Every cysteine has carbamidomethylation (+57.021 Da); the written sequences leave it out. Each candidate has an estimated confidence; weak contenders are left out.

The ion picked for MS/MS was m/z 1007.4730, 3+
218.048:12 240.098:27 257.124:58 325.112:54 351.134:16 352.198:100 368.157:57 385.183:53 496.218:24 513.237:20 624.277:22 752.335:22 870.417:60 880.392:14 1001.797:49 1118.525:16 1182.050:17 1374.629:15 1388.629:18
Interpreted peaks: 352.198 y3; 870.417 y14²⁺; 257.124 b2; 368.157 b3-NH3; 385.183 b3; 1001.797 p-NH3³⁺; 240.098 b2-NH3; 496.218 b4-NH3; 624.277 b5-NH3; 752.335 b6-NH3; 513.237 b4; 1182.050 y19-NH3²⁺; 1374.629 b22-H2O²⁺; 880.392 b7-NH3
Best candidate: QQQQQQQQQQPHEQQQQQQQQPVH
Chance of being right: 60%
Neutral mass: 3019.397 Da

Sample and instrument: The analysed material came from Drosophila melanogaster. Recorded for this sample: material: whole larvae lysate; extract: anti-Myc immunoprecipitation. The sample was digested using trypsin. The mass spectrometer used for acquisition was Q Exactive.